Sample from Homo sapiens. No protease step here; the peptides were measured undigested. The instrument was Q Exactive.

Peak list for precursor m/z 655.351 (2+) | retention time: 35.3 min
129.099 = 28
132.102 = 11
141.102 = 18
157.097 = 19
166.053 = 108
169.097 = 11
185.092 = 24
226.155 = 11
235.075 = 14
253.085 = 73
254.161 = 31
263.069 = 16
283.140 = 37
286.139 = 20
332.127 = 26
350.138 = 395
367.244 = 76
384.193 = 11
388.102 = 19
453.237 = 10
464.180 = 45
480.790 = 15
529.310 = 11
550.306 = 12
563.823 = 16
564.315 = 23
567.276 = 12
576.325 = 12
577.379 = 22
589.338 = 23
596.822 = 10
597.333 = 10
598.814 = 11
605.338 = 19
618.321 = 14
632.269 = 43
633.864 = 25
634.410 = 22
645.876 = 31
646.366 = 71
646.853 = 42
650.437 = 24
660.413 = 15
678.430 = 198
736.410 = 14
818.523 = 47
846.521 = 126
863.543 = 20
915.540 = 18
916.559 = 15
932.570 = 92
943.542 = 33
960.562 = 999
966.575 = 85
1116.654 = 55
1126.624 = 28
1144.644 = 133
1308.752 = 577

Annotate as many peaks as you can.
m/z 166.053: y1 +M(ox)
m/z 253.085: y2 +S
m/z 350.138: y3 +P
m/z 464.180: y4 +N
m/z 632.269: y6 +PA
m/z 254.161: b2 +RP
m/z 367.244: b3 +I
m/z 577.379: b5 +PL
m/z 678.430: b6 +T
m/z 846.521: b8 +PA
m/z 960.562: b9 +N
m/z 529.310: b10^2+ +P
m/z 1144.644: b11 +S
m/z 235.075: y2-H2O
m/z 286.139: y3-CH4SO
m/z 332.127: y3-H2O
m/z 660.413: b6-H2O
m/z 943.542: b9-NH3
m/z 563.823: b11-H2O^2+
m/z 564.315: b11-NH3^2+
m/z 650.437: a6
m/z 818.523: a8
m/z 932.570: a9
m/z 1116.654: a11
m/z 141.102: int PA-CO
m/z 157.097: int PS-CO
m/z 169.097: int PA
m/z 185.092: int PS
m/z 283.140: int PAN

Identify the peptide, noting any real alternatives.
RPIPLTPANPSM(ox), near certain

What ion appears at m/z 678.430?
It is b6 at m/z 678.430: the first 6 residues (RPIPLT), charge 1+.

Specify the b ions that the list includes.
b2, b3, b5, b6, b8, b9, b10 and b11.